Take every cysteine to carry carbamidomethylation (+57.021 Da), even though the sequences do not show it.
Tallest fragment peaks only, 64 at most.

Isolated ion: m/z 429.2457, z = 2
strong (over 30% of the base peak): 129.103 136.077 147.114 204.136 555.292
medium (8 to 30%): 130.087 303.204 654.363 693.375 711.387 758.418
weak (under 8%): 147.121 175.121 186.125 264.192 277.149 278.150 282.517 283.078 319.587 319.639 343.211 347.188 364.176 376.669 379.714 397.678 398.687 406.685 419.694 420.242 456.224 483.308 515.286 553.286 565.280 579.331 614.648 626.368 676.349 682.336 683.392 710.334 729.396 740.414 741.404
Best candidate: VSRPDVGK
Reliability: 0.99
Calculated monoisotopic mass: 856.4767 Da; Intensity explained: 73%; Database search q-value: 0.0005; Taxon: Trichoplusia ni; Precursor neutral mass: 856.477 Da
Fragment annotation: 555.292 is b5; 129.103 is y1-H2O; 147.114 is y1; 204.136 is y2; 303.204 is y3; 130.087 is y1-NH3; 711.387 is b7; 758.418 is y7; 693.375 is b7-H2O; 654.363 is b6; 186.125 is y2-H2O; 683.392 is a7; 343.211 is b3; 456.224 is internal-SRPD; 740.414 is y7-H2O; 278.150 is b5^2; 420.242 is precursor-H2O^2; 347.188 is b7-H2O^2; 626.368 is a6; 379.714 is y7^2; 515.286 is y5

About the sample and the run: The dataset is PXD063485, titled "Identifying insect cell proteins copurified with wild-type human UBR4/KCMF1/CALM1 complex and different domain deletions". The analysed material came from Trichoplusia ni. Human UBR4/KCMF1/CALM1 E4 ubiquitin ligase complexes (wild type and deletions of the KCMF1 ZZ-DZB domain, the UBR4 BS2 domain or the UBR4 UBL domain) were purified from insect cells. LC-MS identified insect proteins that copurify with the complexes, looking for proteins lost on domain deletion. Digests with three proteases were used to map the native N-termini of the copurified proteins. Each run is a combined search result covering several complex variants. Sample conditions: strain: High Five cells; material: purified recombinant human UBR4/KCMF1/CALM1 complex with copurified insect proteins; extract: HisTrap affinity and size-exclusion purification. enzyme=trypsin. The spectra come from Orbitrap Exploris 480, and fragmentation was by HCD.